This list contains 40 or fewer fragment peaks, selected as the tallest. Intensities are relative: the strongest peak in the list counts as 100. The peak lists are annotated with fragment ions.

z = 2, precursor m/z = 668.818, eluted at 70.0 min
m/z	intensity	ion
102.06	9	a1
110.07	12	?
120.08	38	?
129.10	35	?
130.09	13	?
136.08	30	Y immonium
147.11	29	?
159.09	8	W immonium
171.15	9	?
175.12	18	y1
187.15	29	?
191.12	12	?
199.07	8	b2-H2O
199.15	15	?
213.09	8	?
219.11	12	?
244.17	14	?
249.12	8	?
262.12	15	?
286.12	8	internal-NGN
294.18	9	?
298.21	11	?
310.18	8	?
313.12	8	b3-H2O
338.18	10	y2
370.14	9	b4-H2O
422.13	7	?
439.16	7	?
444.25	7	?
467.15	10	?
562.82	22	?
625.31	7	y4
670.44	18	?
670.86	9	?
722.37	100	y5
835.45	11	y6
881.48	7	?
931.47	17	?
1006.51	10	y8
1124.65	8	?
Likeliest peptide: ESNGNIPTWYR
Assignment confidence: 0.99
Next best: none found
PTMs: none | Theoretical neutral mass: 1335.6208 Da | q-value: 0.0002 | Protein match: Single-stranded DNA-binding protein (RIM1, Q5AA01) | Protein's organism: Candida albicans | Measured neutral mass: 1335.621 Da

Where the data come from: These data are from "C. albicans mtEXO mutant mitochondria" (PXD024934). Sample organism: Candida albicans. Sample details: material: isolated mitochondria; extract: FASP trypsin digest. Digestion of the proteins employed trypsin. Fragment spectra were generated by HCD and measured on LTQ Orbitrap Elite.